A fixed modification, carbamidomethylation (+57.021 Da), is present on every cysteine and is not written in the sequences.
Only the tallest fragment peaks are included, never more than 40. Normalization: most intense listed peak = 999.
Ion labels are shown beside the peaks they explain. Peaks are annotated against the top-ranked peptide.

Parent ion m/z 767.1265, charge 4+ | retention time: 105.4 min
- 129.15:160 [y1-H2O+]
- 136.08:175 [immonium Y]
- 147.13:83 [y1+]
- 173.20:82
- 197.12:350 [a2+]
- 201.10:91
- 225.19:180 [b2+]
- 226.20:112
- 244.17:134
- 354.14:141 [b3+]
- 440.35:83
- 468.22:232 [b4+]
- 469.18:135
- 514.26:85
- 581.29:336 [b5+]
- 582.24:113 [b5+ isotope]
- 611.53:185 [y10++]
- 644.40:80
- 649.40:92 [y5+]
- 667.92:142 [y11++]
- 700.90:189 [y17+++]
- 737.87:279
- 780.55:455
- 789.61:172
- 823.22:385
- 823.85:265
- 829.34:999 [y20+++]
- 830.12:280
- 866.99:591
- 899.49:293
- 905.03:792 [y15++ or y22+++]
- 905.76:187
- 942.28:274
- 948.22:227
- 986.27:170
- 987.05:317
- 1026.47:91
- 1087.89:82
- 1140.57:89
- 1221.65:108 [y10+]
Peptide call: (-17.03)-QLENLEQQKYDDEDISEDIKFLLEK [confident, 99%]
Modifications: cyclisation to pyroglutamate on the N-terminus; Theoretical neutral mass: 3064.4765 Da; Error: +0.1 ppm; Backbone bonds with an ion: 9 of 24; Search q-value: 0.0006; Taxon: Mus musculus; Stretches of unproven order: Q1-L2, E6-Q8, K9-D14, S16-K20, F21-E24

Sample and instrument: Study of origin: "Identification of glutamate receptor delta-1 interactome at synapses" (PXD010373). The sample derives from Mus musculus. The study maps proteins that bind the glutamate receptor delta-1 (GluD1) at developing synapses, to explain how it organises inhibitory synapses. GluD1 was immunoprecipitated from synaptic membrane fractions of postnatal day 15 mouse brains in three independent replicates, each compared with a control pull-down using total rabbit IgG. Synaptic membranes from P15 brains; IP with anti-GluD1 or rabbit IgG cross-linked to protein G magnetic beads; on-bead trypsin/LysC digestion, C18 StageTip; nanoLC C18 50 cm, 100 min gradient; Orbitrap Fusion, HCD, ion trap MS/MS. Conditions of this sample: strain: Swiss; material: brain synaptic membrane fraction; time: postnatal day 15; extract: immunoprecipitation, on-bead tryptic digest. Proteolysis was carried out with trypsin. Acquisition: HCD on Orbitrap Fusion Lumos. Fragments were measured at unit resolution, so match them within 0.5 m/z.